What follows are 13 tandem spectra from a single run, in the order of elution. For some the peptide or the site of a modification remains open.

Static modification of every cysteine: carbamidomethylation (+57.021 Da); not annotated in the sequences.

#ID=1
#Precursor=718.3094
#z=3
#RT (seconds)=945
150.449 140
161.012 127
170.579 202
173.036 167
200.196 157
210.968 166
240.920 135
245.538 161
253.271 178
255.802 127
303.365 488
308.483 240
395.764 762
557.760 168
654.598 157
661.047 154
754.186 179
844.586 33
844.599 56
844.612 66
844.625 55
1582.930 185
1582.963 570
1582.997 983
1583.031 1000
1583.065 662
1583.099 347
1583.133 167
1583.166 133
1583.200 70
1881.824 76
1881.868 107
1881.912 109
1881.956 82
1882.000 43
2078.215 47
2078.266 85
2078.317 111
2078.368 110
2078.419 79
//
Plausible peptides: not identified

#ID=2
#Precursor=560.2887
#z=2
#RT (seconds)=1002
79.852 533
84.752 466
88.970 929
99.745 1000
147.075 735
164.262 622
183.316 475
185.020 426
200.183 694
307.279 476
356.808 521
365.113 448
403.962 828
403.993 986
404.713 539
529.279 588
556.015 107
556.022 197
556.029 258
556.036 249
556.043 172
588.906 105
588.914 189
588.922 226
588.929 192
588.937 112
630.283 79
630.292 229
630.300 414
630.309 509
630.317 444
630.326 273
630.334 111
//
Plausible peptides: not identified

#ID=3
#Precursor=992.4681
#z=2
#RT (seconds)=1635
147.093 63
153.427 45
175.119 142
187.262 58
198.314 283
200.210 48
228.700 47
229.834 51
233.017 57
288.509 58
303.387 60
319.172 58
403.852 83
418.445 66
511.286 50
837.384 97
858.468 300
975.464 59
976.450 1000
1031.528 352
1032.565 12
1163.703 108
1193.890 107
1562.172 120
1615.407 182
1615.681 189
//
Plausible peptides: unidentified

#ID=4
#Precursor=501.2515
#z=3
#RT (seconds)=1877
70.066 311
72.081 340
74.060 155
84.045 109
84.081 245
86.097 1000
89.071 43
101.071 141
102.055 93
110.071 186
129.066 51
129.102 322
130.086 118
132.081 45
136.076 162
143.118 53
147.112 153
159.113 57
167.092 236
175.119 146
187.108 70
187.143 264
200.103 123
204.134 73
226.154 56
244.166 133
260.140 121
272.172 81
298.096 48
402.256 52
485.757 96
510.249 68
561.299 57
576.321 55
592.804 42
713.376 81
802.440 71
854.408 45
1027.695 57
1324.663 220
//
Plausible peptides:
#1 LGM(+15.99)VDVDQAERPR [75%]
Labelled peaks: imm P 70.07, imm V 72.08, imm E-18 84.05, imm L/I 86.10, imm Q 101.07, imm E 102.06, a2 143.12, y1 175.12, y2 272.17, y8^2+ 485.76, y10^2+ 592.80, y7-17 854.41, y12-64 1324.66

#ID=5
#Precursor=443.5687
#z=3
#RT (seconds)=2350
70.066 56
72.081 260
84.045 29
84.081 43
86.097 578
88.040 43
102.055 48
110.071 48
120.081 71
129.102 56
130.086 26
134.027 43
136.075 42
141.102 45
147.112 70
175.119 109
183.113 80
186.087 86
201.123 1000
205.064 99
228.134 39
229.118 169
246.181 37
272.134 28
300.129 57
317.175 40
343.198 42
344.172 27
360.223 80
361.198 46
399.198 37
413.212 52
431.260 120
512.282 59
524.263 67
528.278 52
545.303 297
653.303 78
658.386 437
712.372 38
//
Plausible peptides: not identified

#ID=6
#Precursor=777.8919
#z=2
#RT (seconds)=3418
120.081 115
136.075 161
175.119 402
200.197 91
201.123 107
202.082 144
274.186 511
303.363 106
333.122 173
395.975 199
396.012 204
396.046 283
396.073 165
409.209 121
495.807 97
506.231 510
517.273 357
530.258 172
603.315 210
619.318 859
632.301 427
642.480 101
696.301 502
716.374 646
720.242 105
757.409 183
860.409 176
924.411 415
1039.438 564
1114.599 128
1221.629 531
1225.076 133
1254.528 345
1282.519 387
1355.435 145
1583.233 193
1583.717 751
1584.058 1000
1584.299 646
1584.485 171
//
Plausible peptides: unassigned

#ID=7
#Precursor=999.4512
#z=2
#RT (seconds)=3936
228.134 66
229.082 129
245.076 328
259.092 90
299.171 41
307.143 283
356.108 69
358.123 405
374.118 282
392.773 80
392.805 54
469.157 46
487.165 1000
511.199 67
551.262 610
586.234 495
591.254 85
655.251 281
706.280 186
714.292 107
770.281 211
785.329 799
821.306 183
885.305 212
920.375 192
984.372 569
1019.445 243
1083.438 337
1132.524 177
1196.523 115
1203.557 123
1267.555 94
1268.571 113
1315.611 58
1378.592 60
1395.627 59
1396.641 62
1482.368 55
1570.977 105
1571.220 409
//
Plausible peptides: no reliable match

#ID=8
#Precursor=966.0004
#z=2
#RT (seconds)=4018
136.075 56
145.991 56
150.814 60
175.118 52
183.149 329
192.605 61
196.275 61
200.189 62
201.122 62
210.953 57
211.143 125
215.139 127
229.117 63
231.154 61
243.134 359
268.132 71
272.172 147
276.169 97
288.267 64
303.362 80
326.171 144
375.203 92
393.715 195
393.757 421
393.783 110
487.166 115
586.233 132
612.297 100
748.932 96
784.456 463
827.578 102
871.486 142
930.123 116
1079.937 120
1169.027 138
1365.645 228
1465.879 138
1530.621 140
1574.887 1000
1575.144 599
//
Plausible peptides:
#1 LELPIDSEYSPGEIQIK [80%]
Labelled peaks: imm Y 136.08, a2 215.14, b2 243.13, int PID 326.17, y7 784.46, y8 871.49, y12 1365.65

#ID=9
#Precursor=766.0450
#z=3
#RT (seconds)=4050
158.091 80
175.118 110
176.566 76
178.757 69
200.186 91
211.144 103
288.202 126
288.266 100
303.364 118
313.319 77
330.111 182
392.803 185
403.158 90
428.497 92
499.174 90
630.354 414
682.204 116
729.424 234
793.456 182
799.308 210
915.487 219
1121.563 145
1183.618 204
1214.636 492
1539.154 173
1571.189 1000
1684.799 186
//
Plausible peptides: unassigned

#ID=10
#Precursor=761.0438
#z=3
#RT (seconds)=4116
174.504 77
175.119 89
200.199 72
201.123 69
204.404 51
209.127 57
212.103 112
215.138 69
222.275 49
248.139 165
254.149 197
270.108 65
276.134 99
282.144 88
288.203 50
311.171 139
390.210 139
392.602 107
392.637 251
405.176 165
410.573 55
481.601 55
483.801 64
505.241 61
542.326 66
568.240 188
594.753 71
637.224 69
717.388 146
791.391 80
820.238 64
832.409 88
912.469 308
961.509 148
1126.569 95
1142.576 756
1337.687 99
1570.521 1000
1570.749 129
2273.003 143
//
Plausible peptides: no reliable match

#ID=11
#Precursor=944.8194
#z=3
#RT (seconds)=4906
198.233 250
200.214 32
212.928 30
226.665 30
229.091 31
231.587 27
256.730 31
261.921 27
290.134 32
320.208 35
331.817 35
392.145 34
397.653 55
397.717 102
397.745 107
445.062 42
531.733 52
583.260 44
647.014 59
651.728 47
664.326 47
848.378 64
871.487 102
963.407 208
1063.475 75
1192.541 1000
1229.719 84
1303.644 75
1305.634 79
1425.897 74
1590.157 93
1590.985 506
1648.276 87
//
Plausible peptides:
#1 IPSVYTPLVDSELLIPQSTDLSDSSR [60%]
Labelled peaks: y6 664.33, b8 871.49, y11 1192.54, y12 1305.63

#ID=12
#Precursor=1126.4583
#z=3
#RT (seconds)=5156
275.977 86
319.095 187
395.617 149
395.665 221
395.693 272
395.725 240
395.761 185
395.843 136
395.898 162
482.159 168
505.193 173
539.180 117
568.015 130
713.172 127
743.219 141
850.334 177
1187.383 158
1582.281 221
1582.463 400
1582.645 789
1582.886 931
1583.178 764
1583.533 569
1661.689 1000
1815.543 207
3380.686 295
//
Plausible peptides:
#1 (+42.01)-M(+15.99)EYGYTVYPDEYFPSVQEEEEEEWDR [60%]
Labelled peaks: b2 319.10, b3 482.16, b4 539.18, y13 1661.69

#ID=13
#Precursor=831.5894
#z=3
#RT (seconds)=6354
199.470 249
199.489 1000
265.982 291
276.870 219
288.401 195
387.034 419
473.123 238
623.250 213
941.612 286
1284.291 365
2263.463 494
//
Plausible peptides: not identified

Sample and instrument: Sample organism: Schistosoma mansoni. The sample: material: esophageal fragment of adult worm; time: adult, 45 days after mouse infection. The proteins were cleaved with trypsin. Mass spectrometer used: Q Exactive HF.